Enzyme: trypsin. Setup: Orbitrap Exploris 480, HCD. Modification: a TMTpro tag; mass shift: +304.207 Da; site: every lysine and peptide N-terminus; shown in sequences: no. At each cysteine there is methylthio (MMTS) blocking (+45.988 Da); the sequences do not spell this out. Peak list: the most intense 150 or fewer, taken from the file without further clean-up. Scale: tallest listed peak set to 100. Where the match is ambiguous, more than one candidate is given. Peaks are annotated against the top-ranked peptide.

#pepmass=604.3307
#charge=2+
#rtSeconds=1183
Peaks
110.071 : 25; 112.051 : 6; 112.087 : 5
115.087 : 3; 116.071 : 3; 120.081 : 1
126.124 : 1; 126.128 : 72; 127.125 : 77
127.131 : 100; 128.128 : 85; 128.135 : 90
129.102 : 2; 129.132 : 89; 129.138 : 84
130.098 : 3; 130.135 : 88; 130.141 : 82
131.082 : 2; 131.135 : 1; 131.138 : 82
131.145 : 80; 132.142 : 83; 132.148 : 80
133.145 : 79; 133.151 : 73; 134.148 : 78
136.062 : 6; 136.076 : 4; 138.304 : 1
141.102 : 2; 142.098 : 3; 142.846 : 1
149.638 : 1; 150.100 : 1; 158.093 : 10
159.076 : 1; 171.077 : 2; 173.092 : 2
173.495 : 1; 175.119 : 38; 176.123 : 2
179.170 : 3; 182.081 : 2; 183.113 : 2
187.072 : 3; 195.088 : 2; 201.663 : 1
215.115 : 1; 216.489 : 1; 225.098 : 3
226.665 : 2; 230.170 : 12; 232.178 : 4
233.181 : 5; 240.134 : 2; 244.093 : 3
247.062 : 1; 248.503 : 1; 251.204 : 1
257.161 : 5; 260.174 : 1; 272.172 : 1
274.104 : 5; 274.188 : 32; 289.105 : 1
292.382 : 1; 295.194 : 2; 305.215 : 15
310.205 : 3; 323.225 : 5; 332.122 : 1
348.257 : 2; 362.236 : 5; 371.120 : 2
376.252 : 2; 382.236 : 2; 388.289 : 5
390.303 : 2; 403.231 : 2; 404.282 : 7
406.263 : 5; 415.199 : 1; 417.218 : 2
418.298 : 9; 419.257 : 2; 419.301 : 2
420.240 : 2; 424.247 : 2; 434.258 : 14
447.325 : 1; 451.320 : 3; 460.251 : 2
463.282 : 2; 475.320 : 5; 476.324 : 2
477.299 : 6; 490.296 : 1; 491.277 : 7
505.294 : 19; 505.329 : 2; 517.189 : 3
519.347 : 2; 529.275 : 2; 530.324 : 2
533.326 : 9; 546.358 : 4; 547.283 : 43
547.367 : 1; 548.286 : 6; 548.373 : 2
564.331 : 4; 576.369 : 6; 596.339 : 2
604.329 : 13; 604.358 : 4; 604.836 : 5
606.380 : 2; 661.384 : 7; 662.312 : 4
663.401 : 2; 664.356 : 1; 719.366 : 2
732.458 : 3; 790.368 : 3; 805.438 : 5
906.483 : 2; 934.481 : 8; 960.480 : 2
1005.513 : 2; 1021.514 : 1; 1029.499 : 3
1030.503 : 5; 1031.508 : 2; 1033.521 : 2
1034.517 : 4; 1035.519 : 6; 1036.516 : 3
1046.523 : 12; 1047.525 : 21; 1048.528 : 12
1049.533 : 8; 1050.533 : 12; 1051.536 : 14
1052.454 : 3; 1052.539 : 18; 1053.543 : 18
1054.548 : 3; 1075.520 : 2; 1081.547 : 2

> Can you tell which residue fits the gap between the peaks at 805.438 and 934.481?
The spacing comes out at 129.043. That corresponds to glutamate (E), residue mass 129.043.

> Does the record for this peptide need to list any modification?
None to report.

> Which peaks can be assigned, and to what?
| m/z | ion |
|---|---|
| 175.119 | y1 |
| 274.188 | y2 |
| 403.231 | y3 |
| 460.251 | y4 |
| 547.283 | y5 |
| 662.312 | y6 |
| 790.368 | y7 |
| 418.298 | b1 |
| 546.358 | b2 |
| 661.384 | b3 |
| 805.438 | b5 |
| 934.481 | b6 |
| 158.093 | y1-NH3 |
| 257.161 | y2-NH3 |
| 529.275 | y5-H2O |
| 390.303 | a1 |
| 906.483 | a6 |
| 274.104 | int. SGE |
| 112.087 | R-NH3 immonium |
| 305.215 | cleaved tag |
| 126.124 | reporter ion |
| 126.128 | reporter ion |
| 127.125 | reporter ion |
| 127.131 | reporter ion |
| 128.128 | reporter ion |
| 128.135 | reporter ion |
| 129.132 | reporter ion |
| 129.138 | reporter ion |
| 130.135 | reporter ion |
| 130.141 | reporter ion |
| 131.135 | reporter ion |
| 131.138 | reporter ion |
| 131.145 | reporter ion |
| 132.142 | reporter ion |
| 132.148 | reporter ion |
| 133.145 | reporter ion |
| 133.151 | reporter ion |
| 134.148 | reporter ion |
| 176.123 | y1 M+1 |
| 419.301 | b1 M+1 |
| 547.367 | b2 M+1 |
| 548.286 | y5 M+1 |

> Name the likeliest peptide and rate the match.
LQDSGEVR (very high, 99%)

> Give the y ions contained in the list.
y1, y2, y3, y4, y5, y6 and y7.

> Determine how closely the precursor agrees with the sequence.
The calculated m/z is 604.3337, so the error is -5.0 ppm.